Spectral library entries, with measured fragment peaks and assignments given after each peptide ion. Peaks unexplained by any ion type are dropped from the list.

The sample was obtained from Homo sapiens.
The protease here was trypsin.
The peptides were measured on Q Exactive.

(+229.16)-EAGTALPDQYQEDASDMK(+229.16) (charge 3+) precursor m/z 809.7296
136.075:36 [Y immonium];
185.092:12 [internal PD-CO];
213.086:27 [internal PD];
230.113:20 [internal AGT];
230.169:59 [cleaved tag];
240.097:3 [internal QE-H2O];
244.092:7 [internal DQ];
258.108:5 [internal QE];
292.128:7 [internal QY];
331.217:9 [a1];
341.144:37 [internal PDQ];
359.212:18 [b1];
376.274:42 [y1];
402.254:4 [a2];
430.248:8 [b2];
487.270:14 [b3];
504.209:6 [internal PDQY];
507.315:46 [y2];
560.322:11 [a4];
570.306:10 [b4-H2O];
588.317:54 [b4];
622.342:14 [y3];
631.359:16 [a5];
641.343:15 [b5-H2O];
659.354:100 [b5];
709.373:19 [y4];
744.443:13 [a6];
772.437:67 [b6];
780.409:15 [y5];
895.437:13 [y6];
984.517:9 [b8];
1024.475:8 [y7];
1112.575:6 [b9];
1135.516:4 [y8-NH3]
ID confidence: 99%

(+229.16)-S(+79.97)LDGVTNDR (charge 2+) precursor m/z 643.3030
112.087:13 [R-NH3 immonium];
158.092:14 [y1-NH3];
175.119:100 [y1];
230.170:92 [cleaved tag];
273.119:13 [y2-NH3];
331.124:6 [internal TND];
387.162:7 [y3-NH3];
397.169:8 [b1];
412.275:8 [b2-H3PO4];
488.209:9 [y4-NH3];
505.236:7 [y4];
527.303:17 [b3-H3PO4];
584.323:18 [b4-H3PO4];
594.313:25 [prec-H3PO4++];
661.325:83 [y6];
683.394:7 [b5-H3PO4];
776.352:11 [y7];
889.438:6 [y8]
ID confidence: 99%

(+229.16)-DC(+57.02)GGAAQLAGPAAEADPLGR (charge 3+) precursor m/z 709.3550
112.087:3 [R-NH3 immonium];
115.086:4 [internal AA-CO];
141.102:9 [internal PA-CO];
143.081:3 [internal AA];
155.081:9 [internal GP];
158.092:4 [y1-NH3];
169.097:9 [internal PA];
172.108:3 [internal AQ-CO];
173.091:2 [internal AE-CO];
175.118:12 [y1];
183.149:8 [internal PL-CO];
200.102:7 [internal AQ];
201.086:2 [internal AE];
211.144:6 [internal PL];
215.113:3 [y2-NH3];
226.118:9 [internal AGP];
230.170:13 [cleaved tag];
232.140:4 [y2];
240.134:5 [internal PAA];
268.164:2 [internal PLG];
297.155:2 [internal AGPA];
328.197:3 [y3-NH3];
345.196:7 [b1];
369.176:2 [internal PAAE];
424.265:5 [y4-H2O];
425.249:10 [y4-NH3];
442.276:100 [y4];
477.231:2 [a2];
505.227:4 [b2];
555.240:2 [internal PAAEAD];
557.303:3 [y5];
562.249:4 [b3];
591.274:3 [a4];
619.269:32 [b4];
628.341:7 [y6];
662.311:21 [a5];
690.306:64 [b5];
733.347:8 [a6];
757.382:7 [y7];
761.343:29 [b6];
828.419:9 [y8];
861.407:9 [a7];
889.401:38 [b7];
899.455:6 [y9];
974.487:2 [a8];
996.508:8 [y10];
1002.484:5 [b8];
1053.529:8 [y11];
1073.517:3 [b9];
1124.568:5 [y12];
1130.548:3 [b10]
ID confidence: 99%

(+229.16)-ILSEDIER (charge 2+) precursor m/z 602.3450
112.087:8 [R-NH3 immonium];
158.092:17 [y1-NH3];
175.119:78 [y1];
230.170:100 [cleaved tag];
287.133:9 [y2-NH3];
315.259:16 [a1];
332.108:9 [internal SED];
343.253:30 [b1];
417.244:41 [y3];
445.191:9 [internal LSED];
456.337:15 [b2];
532.272:6 [y4];
543.370:8 [b3];
672.411:12 [b4];
748.344:8 [y6];
787.437:62 [b5];
861.429:14 [y7]
ID confidence: 99%